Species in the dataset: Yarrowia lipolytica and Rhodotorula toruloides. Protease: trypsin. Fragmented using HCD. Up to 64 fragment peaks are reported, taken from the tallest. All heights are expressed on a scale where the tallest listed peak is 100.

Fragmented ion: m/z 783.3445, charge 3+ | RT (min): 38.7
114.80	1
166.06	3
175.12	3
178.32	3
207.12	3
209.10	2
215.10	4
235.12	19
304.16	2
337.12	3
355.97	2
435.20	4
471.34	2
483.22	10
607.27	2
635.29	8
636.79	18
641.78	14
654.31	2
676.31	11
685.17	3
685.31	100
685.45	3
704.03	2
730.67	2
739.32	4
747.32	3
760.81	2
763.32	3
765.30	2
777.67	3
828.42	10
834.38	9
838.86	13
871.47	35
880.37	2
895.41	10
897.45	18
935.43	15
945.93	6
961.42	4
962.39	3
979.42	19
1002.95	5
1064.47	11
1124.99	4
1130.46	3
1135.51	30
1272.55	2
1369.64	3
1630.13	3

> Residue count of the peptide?
Peptide length = 20 residues.

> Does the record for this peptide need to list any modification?
Yes. The peptide carries the following: trioxidation on C8.

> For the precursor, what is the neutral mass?
2347.012 Da, the result of (m/z minus 1.00728) times 3.

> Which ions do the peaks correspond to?
- 175.12: y1
- 207.12: PH-CO internal
- 209.10: HA internal
- 215.10: b2
- 235.12: PH internal
- 304.16: y2
- 435.20: PHAE internal
- 607.27: b10++
- 635.29: y5
- 636.79: y11++
- 654.31: b6-H2O
- 676.31: y12-H2O++
- 685.31: y12++
- 760.81: y13++
- 777.67: p-NH3+++
- 828.42: b7
- 834.38: y7
- 838.86: y14++
- 895.41: y15++
- 935.43: y8
- 945.93: y16++
- 961.42: b8-H2O
- 962.39: b8-NH3
- 979.42: b8
- 1002.95: y17++
- 1064.47: y9
- 1124.99: y19++
- 1135.51: y10

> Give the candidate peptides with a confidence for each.
VDENTIRC(triox)PHAETAQAMEER
Reliability: 90%